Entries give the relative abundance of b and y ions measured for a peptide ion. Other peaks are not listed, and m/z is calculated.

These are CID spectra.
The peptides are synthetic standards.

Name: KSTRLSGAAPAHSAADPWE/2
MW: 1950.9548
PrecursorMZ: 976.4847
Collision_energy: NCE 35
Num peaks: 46
317.182 39 b3
334.140 40 y2
431.193 419 y3
473.283 11 b4
485.277 2 b10(2+)
492.215 1 y9(2+)
546.219 39 y4
576.259 6 y11(2+)
586.367 12 b5
589.325 31 b12(2+)
617.257 7 y5
632.841 28 b13(2+)
640.289 3 y13(2+)
668.360 24 b14(2+)
673.399 16 b6
688.294 18 y6
703.879 65 b15(2+)
730.421 18 b7
740.347 5 y15(2+)
761.392 999 b16(2+)
775.326 46 y7
801.458 83 b8
818.397 5 y16(2+)
868.921 27 y17(2+)
872.495 336 b9
902.958 293 b18(2+)
912.385 238 y8
912.437 238 y18(2+)
969.548 5 b10
983.422 2 y9
1040.585 93 b11
1080.474 200 y10
1151.512 48 y11
1177.644 126 b12
1222.549 7 y12
1264.676 29 b13
1279.570 25 y13
1335.713 41 b14
1366.602 16 y14
1406.750 73 b15
1479.686 8 y15
1521.777 948 b16
1618.830 1 b17
1635.787 1 y16
1736.835 1 y17
1823.867 2 y18

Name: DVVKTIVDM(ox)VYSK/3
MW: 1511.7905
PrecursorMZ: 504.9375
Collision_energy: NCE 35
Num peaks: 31
147.113 8 y1
199.108 31 y3(2+)
215.103 145 b2
234.145 25 y2
272.160 7 b5(2+)
314.171 46 b3
322.160 19 y5(2+)
328.703 4 b6(2+)
378.237 46 b7(2+)
379.673 71 y6(2+)
397.208 48 y3
429.207 59 y7(2+)
442.266 44 b4
485.749 91 y8(2+)
496.277 470 y4
509.268 6 b9(2+)
536.273 25 y9(2+)
543.314 6 b5
558.802 35 b10(2+)
600.321 86 y10(2+)
643.312 84 y5
649.855 999 y11(2+)
656.398 73 b6
683.850 24 b12(2+)
699.389 31 y12(2+)
755.466 44 b7
758.339 67 y6
857.407 9 y7
870.493 6 b8
1017.529 8 b9
1116.597 2 b10

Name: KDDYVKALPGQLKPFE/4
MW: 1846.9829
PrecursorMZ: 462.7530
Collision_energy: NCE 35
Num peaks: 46
148.060 59 y1
180.082 1 b3(2+)
244.129 2 b2
295.129 7 y2
311.148 39 b5(2+)
317.184 32 y5(2+)
344.190 22 b9(3+)
359.156 4 b3
363.198 60 b10(3+)
375.195 5 b6(2+)
381.213 41 y6(2+)
392.182 43 y3
405.884 313 b11(3+)
410.714 6 b7(2+)
442.931 3 y12(3+)
443.578 92 b12(3+)
467.256 118 b8(2+)
486.277 26 b13(3+)
514.792 1 y9(2+)
515.782 18 b9(2+)
518.628 25 b14(3+)
520.277 120 y4
522.219 13 b4
535.628 11 y14(3+)
544.293 247 b10(2+)
550.311 1 y10(2+)
567.651 999 b15(3+)
573.970 2 y15(3+)
608.322 164 b11(2+)
614.358 17 y11(2+)
621.288 46 b5
633.361 244 y5
663.893 1 y12(2+)
664.864 72 b12(2+)
728.912 6 b13(2+)
745.424 7 y13(2+)
749.383 4 b6
761.419 7 y6
777.438 29 b14(2+)
802.938 2 y14(2+)
818.441 4 y7
820.420 1 b7
860.451 1 y15(2+)
915.493 1 y8
933.504 2 b8
1087.578 1 b10

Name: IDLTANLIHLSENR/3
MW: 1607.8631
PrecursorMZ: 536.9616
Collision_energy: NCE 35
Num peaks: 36
175.119 2 y1
209.606 1 y3(2+)
229.118 200 b2
253.122 1 y4(2+)
289.162 33 y2
309.664 1 y5(2+)
342.202 77 b3
378.193 76 y6(2+)
418.204 14 y3
443.250 58 b4
496.282 27 b9(2+)
505.237 33 y4
514.287 25 b5
548.299 100 y9(2+)
552.824 4 b10(2+)
583.817 391 y10(2+)
596.340 11 b11(2+)
618.321 33 y5
628.330 8 b6
634.341 487 y11(2+)
660.862 8 b12(2+)
690.883 999 y12(2+)
717.883 1 b13(2+)
741.414 16 b7
748.397 635 y13(2+)
755.379 39 y6
854.498 6 b8
868.464 11 y7
981.548 2 y8
991.557 3 b9
1095.591 1 y9
1104.641 1 b10
1166.628 1 y10
1191.673 1 b11
1267.675 1 y11
1320.716 1 b12

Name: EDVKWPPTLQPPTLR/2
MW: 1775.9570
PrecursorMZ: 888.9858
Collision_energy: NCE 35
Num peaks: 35
288.203 2 y2
344.145 21 b3
389.251 4 y3
463.277 5 y8(2+)
472.240 47 b4
477.240 5 b8(2+)
486.303 8 y4
560.330 64 y10(2+)
583.356 95 y5
597.811 7 b10(2+)
646.338 7 b11(2+)
653.369 63 y11(2+)
658.320 247 b5
694.864 6 b12(2+)
711.415 40 y6
717.417 57 y12(2+)
745.388 16 b13(2+)
755.372 29 b6
766.951 352 y13(2+)
824.464 88 y14(2+)
824.499 88 y7
852.425 26 b7
925.547 5 y8
953.473 12 b8
1022.599 56 y9
1066.557 12 b9
1119.652 999 y10
1194.615 38 b10
1291.668 1 b11
1305.731 135 y11
1388.721 5 b12
1489.769 3 b13
1532.895 3 y13
1602.853 11 b14
1647.922 1 y14

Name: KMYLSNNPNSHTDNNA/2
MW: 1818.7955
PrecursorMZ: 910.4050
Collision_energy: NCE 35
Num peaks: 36
318.141 12 y3
423.206 28 b3
433.168 16 y4
485.205 11 y9(2+)
534.215 59 y5
536.290 82 b4
542.226 30 y10(2+)
575.271 21 b10(2+)
599.248 17 y11(2+)
623.322 59 b5
671.274 93 y6
694.325 34 b12(2+)
699.306 30 y13(2+)
737.365 61 b6
751.838 233 b13(2+)
758.306 75 y7
780.837 79 y14(2+)
808.860 185 b14(2+)
846.358 183 y15(2+)
851.408 293 b7
865.881 999 b15(2+)
872.349 79 y8
948.461 36 b8
969.402 235 y9
1062.504 99 b9
1083.445 66 y10
1149.536 41 b10
1197.488 39 y11
1284.520 103 y12
1286.595 115 b11
1387.642 33 b12
1397.604 50 y13
1502.669 55 b13
1560.667 37 y14
1616.712 3 b14
1691.708 60 y15

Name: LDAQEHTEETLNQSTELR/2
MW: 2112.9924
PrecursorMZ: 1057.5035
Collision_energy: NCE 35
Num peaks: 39
417.246 29 y3
428.214 7 b4
518.293 34 y4
531.283 2 y9(2+)
557.257 26 b5
605.325 132 y5
660.326 2 y11(2+)
691.315 4 b12(2+)
694.315 143 b6
733.384 114 y6
755.344 3 b13(2+)
779.379 158 y13(2+)
795.363 139 b7
798.860 3 b14(2+)
843.900 55 y14(2+)
847.427 330 y7
849.384 7 b15(2+)
907.929 45 y15(2+)
913.906 7 b16(2+)
924.406 142 b8
943.448 999 y16(2+)
960.511 157 y8
970.448 5 b17(2+)
1000.961 28 y17(2+)
1061.559 95 y9
1154.496 66 b10
1190.601 247 y10
1267.580 107 b11
1319.644 290 y11
1381.623 61 b12
1420.691 355 y12
1509.682 63 b13
1557.750 193 y13
1596.714 25 b14
1686.793 57 y14
1697.761 8 b15
1826.804 41 b16
1885.889 3 y16
1939.888 54 b17

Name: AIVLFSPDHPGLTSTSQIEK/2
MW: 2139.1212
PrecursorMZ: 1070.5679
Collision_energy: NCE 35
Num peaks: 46
389.239 51 y3
397.281 70 b4
517.298 24 y4
532.285 31 y10(2+)
544.349 58 b5
567.801 19 b11(2+)
604.330 54 y5
624.343 12 b12(2+)
631.381 107 b6
649.341 58 y12(2+)
674.867 33 b13(2+)
705.378 29 y6
706.854 64 y13(2+)
718.383 4 b14(2+)
755.381 57 y14(2+)
768.906 9 b15(2+)
792.410 140 y7
798.897 239 y15(2+)
812.422 9 b16(2+)
843.461 75 b8
876.452 84 b17(2+)
893.457 128 y8
928.973 294 y17(2+)
932.994 21 b18(2+)
978.507 205 y18(2+)
980.520 477 b9
997.515 59 b19(2+)
1006.542 51 y9
1063.563 49 y10
1077.573 6 b10
1134.594 36 b11
1160.616 999 y11
1247.678 103 b12
1297.675 252 y12
1348.726 72 b13
1412.702 49 y13
1435.758 33 b14
1509.754 683 y14
1536.806 42 b15
1596.786 340 y15
1743.855 191 y16
1751.896 87 b17
1856.939 29 y17
1864.980 140 b18
1956.007 3 y18
1994.023 59 b19

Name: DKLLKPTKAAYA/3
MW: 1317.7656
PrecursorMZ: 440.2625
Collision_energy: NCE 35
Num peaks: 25
235.652 39 b4(2+)
262.147 7 y5(2+)
299.700 2 b5(2+)
312.671 21 y6(2+)
398.750 59 b7(2+)
425.245 323 y8(2+)
462.797 13 b8(2+)
470.297 422 b4
481.787 169 y9(2+)
498.316 35 b9(2+)
523.287 61 y5
533.835 115 b10(2+)
538.329 999 y10(2+)
598.392 279 b5
602.377 47 y11(2+)
615.366 349 b11(2+)
624.335 199 y6
695.445 3 b6
721.388 625 y7
796.493 5 b7
849.483 25 y8
924.588 3 b8
962.567 3 y9
995.625 2 b9
1066.662 1 b10

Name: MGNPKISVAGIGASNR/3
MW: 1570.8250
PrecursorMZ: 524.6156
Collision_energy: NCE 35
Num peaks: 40
175.119 13 y1
188.601 1 y3(2+)
189.069 3 b2
224.119 3 y4(2+)
252.630 8 y5(2+)
289.162 61 y2
303.112 31 b3
309.172 64 y6(2+)
321.176 2 b6(2+)
337.683 92 y7(2+)
364.692 10 b7(2+)
373.201 50 y8(2+)
376.194 171 y3
400.165 15 b4
414.226 21 b8(2+)
447.231 273 y4
449.744 135 b9(2+)
466.251 13 y10(2+)
478.255 232 b10(2+)
504.252 999 y5
522.793 1 y11(2+)
528.260 5 b5
534.797 477 b11(2+)
563.308 452 b12(2+)
598.826 269 b13(2+)
617.337 134 y6
641.344 24 b6
642.342 156 b14(2+)
674.358 118 y7
692.389 17 y14(2+)
699.364 24 b15(2+)
728.376 14 b7
745.395 25 y8
827.444 36 b8
844.464 2 y9
898.482 62 b9
931.496 1 y10
955.503 250 b10
1068.587 5 b11
1125.609 1 b12

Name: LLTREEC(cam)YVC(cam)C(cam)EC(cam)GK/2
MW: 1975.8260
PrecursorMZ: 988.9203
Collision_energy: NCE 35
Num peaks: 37
328.223 5 b3
364.165 164 y3
456.672 10 y7(2+)
484.324 49 b4
493.208 72 y4
533.255 3 b8(2+)
538.204 3 y8(2+)
613.367 85 b5
618.219 15 y9(2+)
653.238 216 y5
662.805 3 b10(2+)
682.741 10 y10(2+)
742.409 299 b6
742.820 299 b11(2+)
807.341 11 b12(2+)
813.269 677 y6
825.312 42 y12(2+)
875.836 72 y13(2+)
887.357 11 b13(2+)
902.440 116 b7
912.337 278 y7
915.868 23 b14(2+)
932.378 37 y14(2+)
1065.503 308 b8
1075.401 147 y8
1164.572 999 b9
1235.431 236 y9
1324.602 307 b10
1364.474 81 y10
1484.633 83 b11
1493.516 63 y11
1613.676 308 b12
1649.618 10 y12
1750.665 17 y13
1773.706 93 b13
1830.728 61 b14
1863.749 1 y14

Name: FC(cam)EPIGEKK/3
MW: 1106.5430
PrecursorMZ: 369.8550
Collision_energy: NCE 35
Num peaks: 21
138.108 39 y2(2+)
147.113 46 y1
202.629 12 y3(2+)
231.140 116 y4(2+)
275.208 124 y2
287.682 29 y5(2+)
308.106 291 b2
336.208 254 y6(2+)
400.729 123 y7(2+)
404.250 25 y3
437.149 155 b3
461.272 999 y4
480.745 889 y8(2+)
481.226 889 b8(2+)
534.202 384 b4
574.356 29 y5
647.286 37 b5
671.409 69 y6
704.307 10 b6
800.451 2 y7
833.350 35 b7